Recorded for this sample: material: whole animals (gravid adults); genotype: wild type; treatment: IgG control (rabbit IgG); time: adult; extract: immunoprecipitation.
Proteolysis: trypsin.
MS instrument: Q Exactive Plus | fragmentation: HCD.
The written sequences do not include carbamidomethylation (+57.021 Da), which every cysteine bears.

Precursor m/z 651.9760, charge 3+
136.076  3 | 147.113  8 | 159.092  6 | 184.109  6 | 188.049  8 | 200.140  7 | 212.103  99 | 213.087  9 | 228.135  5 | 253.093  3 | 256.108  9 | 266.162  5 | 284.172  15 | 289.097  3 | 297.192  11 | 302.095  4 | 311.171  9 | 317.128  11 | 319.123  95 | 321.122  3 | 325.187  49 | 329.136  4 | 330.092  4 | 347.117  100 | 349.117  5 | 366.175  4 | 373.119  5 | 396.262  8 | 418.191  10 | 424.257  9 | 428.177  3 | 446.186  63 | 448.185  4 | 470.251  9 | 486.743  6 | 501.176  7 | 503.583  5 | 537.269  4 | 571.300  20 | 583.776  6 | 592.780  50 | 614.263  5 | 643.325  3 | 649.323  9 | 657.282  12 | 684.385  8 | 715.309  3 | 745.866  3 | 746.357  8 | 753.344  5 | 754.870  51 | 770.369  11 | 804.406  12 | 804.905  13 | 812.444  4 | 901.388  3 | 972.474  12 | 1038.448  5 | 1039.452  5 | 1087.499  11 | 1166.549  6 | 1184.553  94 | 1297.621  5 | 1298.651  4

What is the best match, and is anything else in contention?
CWVPNIPDCQITWHK - near certain, 99%

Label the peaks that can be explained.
[(147.113, "y1"), (159.092, "Imm-W"), (184.109, "int(PN-28)"), (200.140, "int(NI-28)"), (212.103, "int(PN)"), (213.087, "int(PD)"), (228.135, "int(NI)"), (266.162, "y2-18"), (284.172, "y2"), (289.097, "int(CQ)"), (311.171, "int(VPN)"), (319.123, "a2"), (325.187, "int(PNI)"), (347.117, "b2"), (373.119, "int(PDC)"), (418.191, "a3"), (424.257, "int(VPNI)"), (428.177, "b3-18"), (446.186, "b3"), (470.251, "y3"), (486.743, "y7^2"), (501.176, "int(PDCQ)"), (503.583, "y12^3"), (537.269, "int(PNIPD)"), (571.300, "y4"), (583.776, "y9-18^2"), (592.780, "y9^2"), (614.263, "int(PDCQI)"), (649.323, "y10^2"), (657.282, "b5"), (684.385, "y5"), (715.309, "int(PDCQIT)"), (745.866, "y12-18^2"), (746.357, "y12-17^2"), (753.344, "b6-17"), (754.870, "y12^2"), (770.369, "b6"), (804.406, "y13^2"), (804.905, "y13^2 M+1"), (812.444, "y6"), (972.474, "y7"), (1087.499, "y8"), (1166.549, "y9-18"), (1184.553, "y9")]